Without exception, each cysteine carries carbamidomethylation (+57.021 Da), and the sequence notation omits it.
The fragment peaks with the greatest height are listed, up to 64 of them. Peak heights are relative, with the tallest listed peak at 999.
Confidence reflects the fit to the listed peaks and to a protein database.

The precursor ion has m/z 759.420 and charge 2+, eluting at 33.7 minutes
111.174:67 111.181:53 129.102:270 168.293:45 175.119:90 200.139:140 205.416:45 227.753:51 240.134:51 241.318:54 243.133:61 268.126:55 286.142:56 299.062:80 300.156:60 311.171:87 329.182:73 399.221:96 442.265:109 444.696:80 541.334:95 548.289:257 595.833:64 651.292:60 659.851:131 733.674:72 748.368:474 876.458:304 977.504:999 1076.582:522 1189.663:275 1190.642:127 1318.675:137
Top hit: AKELVTKAEMLER - 99%
Explained intensity: 70%
Bond coverage: 8 of 12
From protein: Melanoma-associated antigen 4 (MAGEA4, P43358)
Residues: 127-139
Taxon: Homo sapiens
Neutral mass: 1516.825 Da
Peak assignments: 175.119 = y1, 548.289 = y4, 748.368 = y6, 876.458 = y7, 977.504 = y8, 1076.582 = y9, 1189.663 = y10, 659.851 = y11^2, 200.139 = b2, 329.182 = b3, 442.265 = b4, 541.334 = b5, 311.171 = b3-18, 243.133 = internal EL

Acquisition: Species: Homo sapiens. Enzyme used for proteolysis: trypsin. The fragmentation method was HCD.